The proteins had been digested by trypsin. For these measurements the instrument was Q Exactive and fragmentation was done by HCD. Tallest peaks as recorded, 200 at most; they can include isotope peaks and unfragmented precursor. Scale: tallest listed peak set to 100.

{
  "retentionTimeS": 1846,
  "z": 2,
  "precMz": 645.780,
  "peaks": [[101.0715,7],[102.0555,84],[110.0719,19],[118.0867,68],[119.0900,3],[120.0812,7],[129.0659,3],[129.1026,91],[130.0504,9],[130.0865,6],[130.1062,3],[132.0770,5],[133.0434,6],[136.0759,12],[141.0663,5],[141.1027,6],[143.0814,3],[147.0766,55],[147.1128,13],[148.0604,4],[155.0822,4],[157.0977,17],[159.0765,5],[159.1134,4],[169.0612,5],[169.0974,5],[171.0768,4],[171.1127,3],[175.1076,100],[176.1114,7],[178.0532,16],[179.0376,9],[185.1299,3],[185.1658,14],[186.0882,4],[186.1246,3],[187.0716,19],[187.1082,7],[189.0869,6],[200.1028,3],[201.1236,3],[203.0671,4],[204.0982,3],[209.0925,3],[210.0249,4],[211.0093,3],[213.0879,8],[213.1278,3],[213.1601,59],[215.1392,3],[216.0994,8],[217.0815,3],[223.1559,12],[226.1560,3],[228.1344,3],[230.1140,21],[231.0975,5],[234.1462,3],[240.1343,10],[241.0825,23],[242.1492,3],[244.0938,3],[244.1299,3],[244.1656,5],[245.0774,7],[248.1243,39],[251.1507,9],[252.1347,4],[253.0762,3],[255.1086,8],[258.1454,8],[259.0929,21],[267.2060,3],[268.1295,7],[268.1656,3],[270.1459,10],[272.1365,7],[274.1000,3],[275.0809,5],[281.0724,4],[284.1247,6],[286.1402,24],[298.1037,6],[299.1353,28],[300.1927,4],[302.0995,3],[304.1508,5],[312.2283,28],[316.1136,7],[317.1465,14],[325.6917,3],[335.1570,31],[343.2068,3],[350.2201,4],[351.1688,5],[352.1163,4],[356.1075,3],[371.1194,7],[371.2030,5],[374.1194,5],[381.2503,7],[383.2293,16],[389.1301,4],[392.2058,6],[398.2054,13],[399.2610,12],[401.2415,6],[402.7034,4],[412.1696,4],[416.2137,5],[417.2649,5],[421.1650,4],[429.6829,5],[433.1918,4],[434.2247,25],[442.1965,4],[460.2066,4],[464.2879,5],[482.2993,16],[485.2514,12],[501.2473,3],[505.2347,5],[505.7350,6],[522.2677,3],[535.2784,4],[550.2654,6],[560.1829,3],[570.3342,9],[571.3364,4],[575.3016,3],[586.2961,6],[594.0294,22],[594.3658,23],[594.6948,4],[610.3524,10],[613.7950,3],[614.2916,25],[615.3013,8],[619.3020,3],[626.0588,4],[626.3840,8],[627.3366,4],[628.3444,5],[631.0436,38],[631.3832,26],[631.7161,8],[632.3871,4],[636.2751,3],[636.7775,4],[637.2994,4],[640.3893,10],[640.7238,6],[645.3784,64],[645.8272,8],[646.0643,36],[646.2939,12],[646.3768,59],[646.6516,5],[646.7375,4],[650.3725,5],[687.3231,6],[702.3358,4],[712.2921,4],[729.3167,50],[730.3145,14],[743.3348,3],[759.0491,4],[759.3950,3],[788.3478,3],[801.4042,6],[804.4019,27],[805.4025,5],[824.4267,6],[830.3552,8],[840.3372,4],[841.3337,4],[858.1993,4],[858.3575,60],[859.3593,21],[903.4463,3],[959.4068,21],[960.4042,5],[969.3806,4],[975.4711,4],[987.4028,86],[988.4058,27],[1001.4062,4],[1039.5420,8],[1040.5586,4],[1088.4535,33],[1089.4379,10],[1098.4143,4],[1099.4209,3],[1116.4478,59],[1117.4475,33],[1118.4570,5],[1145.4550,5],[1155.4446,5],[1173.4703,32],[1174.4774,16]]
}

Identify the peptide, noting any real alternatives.
DRVNEDEEEGV [near certain, 99%]

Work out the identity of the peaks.
102.0555: imm. E
118.0867: y1
119.0900: y1 isotope
157.0977: y2-H2O
175.1076: y2
176.1114: y2 isotope
255.1086: b2-NH3
272.1365: b2
286.1402: y3-H2O
298.1037: EEG-H2O internal
299.1353: b5-NH3^2+
304.1508: y3
316.1136: EEG internal
343.2068: a3
356.1075: EDE-H2O internal
371.2030: b3
374.1194: EDE internal
421.1650: b7-NH3^2+
429.6829: b7^2+
433.1918: y4
485.2514: b4
586.2961: a5
614.2916: b5
636.7775: precursor-H2O^2+
712.2921: b6-NH3
729.3167: b6
730.3145: b6 isotope
840.3372: b7-H2O
841.3337: b7-NH3
858.3575: b7
859.3593: b7 isotope
959.4068: a8
960.4042: a8 isotope
969.3806: b8-H2O
987.4028: b8
988.4058: b8 isotope
1001.4062: y9-H2O
1088.4535: a9
1116.4478: b9
1117.4475: b9 isotope
1118.4570: b9 2nd isotope
1155.4446: b10-H2O
1173.4703: b10
1174.4774: b10 isotope